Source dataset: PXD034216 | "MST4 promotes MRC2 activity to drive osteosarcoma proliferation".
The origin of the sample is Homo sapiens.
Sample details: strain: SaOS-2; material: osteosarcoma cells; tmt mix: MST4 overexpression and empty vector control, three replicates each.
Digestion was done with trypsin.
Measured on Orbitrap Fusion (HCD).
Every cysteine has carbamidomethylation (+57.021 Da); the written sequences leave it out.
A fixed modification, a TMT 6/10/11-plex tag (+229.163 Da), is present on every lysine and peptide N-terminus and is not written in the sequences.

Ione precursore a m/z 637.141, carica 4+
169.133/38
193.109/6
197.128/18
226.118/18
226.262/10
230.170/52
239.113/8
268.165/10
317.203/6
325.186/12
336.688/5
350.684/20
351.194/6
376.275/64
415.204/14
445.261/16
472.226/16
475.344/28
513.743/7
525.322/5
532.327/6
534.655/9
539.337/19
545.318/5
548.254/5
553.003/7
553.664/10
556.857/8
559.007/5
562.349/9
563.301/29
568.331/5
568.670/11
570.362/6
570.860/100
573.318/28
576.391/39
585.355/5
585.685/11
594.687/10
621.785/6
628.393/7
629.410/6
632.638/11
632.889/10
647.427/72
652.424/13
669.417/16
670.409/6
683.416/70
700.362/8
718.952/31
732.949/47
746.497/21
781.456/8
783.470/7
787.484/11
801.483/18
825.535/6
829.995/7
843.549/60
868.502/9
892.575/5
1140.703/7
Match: SQQPLKPQVHTPVATVK
Probability correct: 0.99
Close rivals: none in contention
PTMs: only the fixed ones; Chemical formula: C107[13C]12H200N27[15N]3O30; Share of listed intensity explained: 71%; Taxon: Homo sapiens; Precursor neutral mass: 2544.535 Da; Residues whose order the peaks leave open: P4-K6, P7-Q8
Fragment matches:
b6++: 570.860
y4+: 647.427
b8++: 683.416
y1+: 376.275
y6+: 843.549
whole tag: 230.170
b9++: 732.949
y3+: 576.391
int PV-CO: 169.133
b3+: 573.318
y2+: 475.344
y5+: 746.497
b10++: 801.483
int QP: 226.118
int PV: 197.128
b2+: 445.261
int PQV: 325.186
prec-H2O++++: 632.638
b11+++ M+1: 568.670
int PVA: 268.165
prec-NH3++++: 632.889
b10+++: 534.655
b6-NH3++: 562.349
int HT: 239.113
b6+: 1140.703
b1+: 317.203
y8-H2O++: 532.327
y6-H2O+: 825.535
b11+++: 568.331
a3+: 545.318
int PLKPQV: 892.575